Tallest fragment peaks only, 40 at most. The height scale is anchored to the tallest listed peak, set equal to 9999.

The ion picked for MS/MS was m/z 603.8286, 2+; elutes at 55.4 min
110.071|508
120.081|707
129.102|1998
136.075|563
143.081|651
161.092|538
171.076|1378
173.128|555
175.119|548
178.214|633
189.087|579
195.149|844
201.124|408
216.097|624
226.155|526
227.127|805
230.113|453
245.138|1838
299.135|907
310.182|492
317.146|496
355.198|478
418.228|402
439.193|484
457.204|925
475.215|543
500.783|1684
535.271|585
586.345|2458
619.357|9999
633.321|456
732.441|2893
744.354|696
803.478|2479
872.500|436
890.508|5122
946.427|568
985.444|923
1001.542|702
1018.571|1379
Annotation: 619.357 y5 | 890.508 y8 | 732.441 y6 | 803.478 y7 | 500.783 y9-H2O++ | 1018.571 y9 | 171.076 b2-H2O | 457.204 b5-H2O | 299.135 b3-H2O | 1001.542 y9-NH3 | 216.097 internal QS | 189.087 b2 | 136.075 Y immonium | 175.119 y1 | 475.215 b5 | 161.092 a2 | 317.146 b3 | 310.182 y5++ | 230.113 internal TQ | 872.500 y8-H2O
What it could be: {"STQSAIPYALR": "99%"}
Mods: none
Elemental formula: C53H87N15O17
Monoisotopic mass: 1205.6404 Da
Share of listed intensity explained: 66%
Bond coverage: 6 of 10
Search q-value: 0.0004
Protein match: Fibrinogen gamma chain (FGG, P02679)
Position in protein: 263-273
Residues the ladder does not order: S1-T2, P7-L10

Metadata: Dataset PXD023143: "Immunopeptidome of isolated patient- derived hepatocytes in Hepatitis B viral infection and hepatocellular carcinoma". Sample origin: Homo sapiens. Sample conditions: extract: HLA-I bound peptides (immunoprecipitation). Peptides analyzed as is, no protease digest. MS/MS on Orbitrap Fusion Lumos, fragmentation by HCD.